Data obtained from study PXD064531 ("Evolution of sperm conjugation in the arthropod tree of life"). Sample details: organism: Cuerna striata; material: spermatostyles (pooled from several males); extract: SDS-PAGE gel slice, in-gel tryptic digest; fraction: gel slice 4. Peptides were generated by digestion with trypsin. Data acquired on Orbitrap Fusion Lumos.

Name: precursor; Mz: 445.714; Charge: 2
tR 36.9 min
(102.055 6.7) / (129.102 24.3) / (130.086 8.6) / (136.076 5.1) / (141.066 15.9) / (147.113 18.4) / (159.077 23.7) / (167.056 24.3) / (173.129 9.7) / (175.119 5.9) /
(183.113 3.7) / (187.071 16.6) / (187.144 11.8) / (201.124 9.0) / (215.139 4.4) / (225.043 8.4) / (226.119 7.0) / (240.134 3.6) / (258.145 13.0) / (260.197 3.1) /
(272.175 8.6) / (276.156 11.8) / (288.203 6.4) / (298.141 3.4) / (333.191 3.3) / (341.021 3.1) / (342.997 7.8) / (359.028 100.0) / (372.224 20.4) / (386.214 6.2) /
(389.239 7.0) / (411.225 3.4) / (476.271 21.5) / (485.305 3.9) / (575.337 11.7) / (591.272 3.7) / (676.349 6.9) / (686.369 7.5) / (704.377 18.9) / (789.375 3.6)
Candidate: TGDDVDIR
Confidence: 90%
Modified residues: none
Calculated mass: 889.4141 Da
Intensity explained: 11%
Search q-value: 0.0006
Precursor neutral mass: 889.413 Da
Residues the ladder does not order: D3-D6
Assigned peaks:
(102.055 6.7) (unknown) / (129.102 24.3) (unknown) / (130.086 8.6) (unknown) / (136.076 5.1) (unknown) / (141.066 15.9) (b2-H2O) / (147.113 18.4) (unknown) / (159.077 23.7) (b2) / (167.056 24.3) (unknown) / (173.129 9.7) (unknown) / (175.119 5.9) (y1) /
(183.113 3.7) (unknown) / (187.071 16.6) (unknown) / (187.144 11.8) (unknown) / (201.124 9.0) (unknown) / (215.139 4.4) (unknown) / (225.043 8.4) (unknown) / (226.119 7.0) (unknown) / (240.134 3.6) (unknown) / (258.145 13.0) (unknown) / (260.197 3.1) (unknown) /
(272.175 8.6) (unknown) / (276.156 11.8) (unknown) / (288.203 6.4) (y2) / (298.141 3.4) (unknown) / (333.191 3.3) (unknown) / (341.021 3.1) (unknown) / (342.997 7.8) (unknown) / (359.028 100.0) (unknown) / (372.224 20.4) (unknown) / (386.214 6.2) (unknown) /
(389.239 7.0) (unknown) / (411.225 3.4) (unknown) / (476.271 21.5) (unknown) / (485.305 3.9) (unknown) / (575.337 11.7) (unknown) / (591.272 3.7) (unknown) / (676.349 6.9) (unknown) / (686.369 7.5) (unknown) / (704.377 18.9) (unknown) / (789.375 3.6) (y7)